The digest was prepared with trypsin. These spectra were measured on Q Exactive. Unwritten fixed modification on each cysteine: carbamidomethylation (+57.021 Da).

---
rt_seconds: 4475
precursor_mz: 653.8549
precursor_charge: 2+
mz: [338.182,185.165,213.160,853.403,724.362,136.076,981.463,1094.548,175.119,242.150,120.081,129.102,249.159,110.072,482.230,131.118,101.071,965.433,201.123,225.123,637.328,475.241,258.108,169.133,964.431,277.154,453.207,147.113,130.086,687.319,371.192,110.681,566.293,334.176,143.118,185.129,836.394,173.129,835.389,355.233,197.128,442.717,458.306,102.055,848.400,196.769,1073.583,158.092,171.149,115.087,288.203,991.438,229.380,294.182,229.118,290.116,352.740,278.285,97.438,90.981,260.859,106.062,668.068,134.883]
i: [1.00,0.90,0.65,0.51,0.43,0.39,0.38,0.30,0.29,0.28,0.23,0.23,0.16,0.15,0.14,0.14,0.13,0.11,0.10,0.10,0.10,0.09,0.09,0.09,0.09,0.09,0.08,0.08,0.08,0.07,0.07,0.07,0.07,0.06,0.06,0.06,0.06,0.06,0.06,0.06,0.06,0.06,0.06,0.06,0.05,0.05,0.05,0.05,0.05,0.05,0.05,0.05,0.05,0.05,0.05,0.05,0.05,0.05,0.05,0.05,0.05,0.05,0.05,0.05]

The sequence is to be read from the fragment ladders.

The precursor at m/z 653.8549 with charge 2+ has a neutral mass of 1305.695 Da.

Starting from water plus a proton (19.018), the y series reads from the C-terminus:
y1 175.119: +156.101 = R
y2 338.182: +163.063 = Y
y3 453.207: +115.025 = D
y4 566.293: +113.086 = L/I
y5 637.328: +71.035 = A
y6 724.362: +87.034 = S
y7 853.403: +129.041 = E
y8 981.463: +128.060 = Q
y9 1094.548: +113.085 = L/I
Subtract the last y ion from the whole peptide (MH+): 212.15 = possibly L/I + V

Together the steps give <gap 212.15>LQESALDYR, with each open stretch written as its mass. L is written for L/I.

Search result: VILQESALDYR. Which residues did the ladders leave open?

212.15 Da is VI, whose residues add up to 212.152.
Calculated mass 1305.693 Da; observed 1305.695 Da.

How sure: 99%
Assigned peaks: 101.071 is imm Q, 102.055 is imm E, 136.076 is imm Y, 158.092 is y1-NH3, 175.119 is y1, 185.129 is internal AL, 185.165 is a2, 201.123 is internal LD-CO, 213.160 is b2, 229.118 is internal LD, 242.150 is internal LQ, 258.108 is internal QE, 338.182 is y2, 355.233 is internal ILQ, 371.192 is internal LQE, 453.207 is y3, 482.230 is y8-H2O^2+, 566.293 is y4, 637.328 is y5, 724.362 is y6, 835.389 is y7-H2O, 836.394 is y7-H2O iso1, 853.403 is y7, 964.431 is y8-NH3, 981.463 is y8, 1094.548 is y9